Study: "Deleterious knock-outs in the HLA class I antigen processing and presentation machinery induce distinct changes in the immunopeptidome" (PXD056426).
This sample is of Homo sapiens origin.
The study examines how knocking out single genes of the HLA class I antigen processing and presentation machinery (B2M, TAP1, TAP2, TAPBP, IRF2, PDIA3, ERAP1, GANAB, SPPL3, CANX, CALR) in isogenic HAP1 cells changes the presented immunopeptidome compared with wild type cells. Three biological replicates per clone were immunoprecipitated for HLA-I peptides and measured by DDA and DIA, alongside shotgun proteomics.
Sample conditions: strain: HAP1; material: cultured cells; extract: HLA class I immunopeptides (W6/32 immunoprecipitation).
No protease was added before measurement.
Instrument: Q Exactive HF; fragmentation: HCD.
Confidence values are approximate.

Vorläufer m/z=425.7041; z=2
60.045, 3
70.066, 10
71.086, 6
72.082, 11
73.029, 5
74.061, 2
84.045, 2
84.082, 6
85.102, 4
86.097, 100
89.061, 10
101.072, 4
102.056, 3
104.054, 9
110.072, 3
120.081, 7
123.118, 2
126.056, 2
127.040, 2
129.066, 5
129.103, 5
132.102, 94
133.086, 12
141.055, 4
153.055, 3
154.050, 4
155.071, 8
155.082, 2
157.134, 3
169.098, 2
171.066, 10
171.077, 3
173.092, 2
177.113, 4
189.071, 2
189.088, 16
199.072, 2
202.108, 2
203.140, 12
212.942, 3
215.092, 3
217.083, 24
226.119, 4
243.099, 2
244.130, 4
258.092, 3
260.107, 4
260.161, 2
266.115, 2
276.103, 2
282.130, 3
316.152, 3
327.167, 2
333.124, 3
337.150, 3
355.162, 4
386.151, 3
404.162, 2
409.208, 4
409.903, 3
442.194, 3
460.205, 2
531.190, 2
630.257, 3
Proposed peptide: SEVGSMGAL (confidence 85%); else TAATDMGAL (confidence 15%)
Different peptides fit this precursor.
Mods: none; Molecular formula: C34H59N9O14S; Backbone bonds with an ion: 6 of 8; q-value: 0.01; From protein: Protein transport protein Sec61 subunit alpha isoform 1 (SEC61A1, P61619); Position in protein: 466-474; Taxon: Homo sapiens; Precursor neutral mass: 849.394 Da; Order not fixed by the main ion series: S1-E2, G4-S5
Annotation, assuming the first: {"imm. L/I": 86.10, "y1": 132.10, "b2": 217.08, "a2": 189.09, "y2": 203.14, "imm. V": 72.08, "imm. M": 104.05, "int(GA)": 129.07, "int(VGS-H2O)": 226.12, "int(MGA)": 260.11, "int(GA-CO)": 101.07, "int(VGS)": 244.13, "b4-H2O": 355.16, "int(GSM-H2O)": 258.09, "b5-H2O": 442.19, "b7-H2O": 630.26, "b3": 316.15, "a1": 60.05, "imm. E": 102.06, "int(GSMG)": 333.12, "int(GSM)": 276.10, "imm. E-H2O": 84.05, "y3": 260.16, "int(MG)": 189.07, "b5": 460.21, "b2-H2O": 199.07}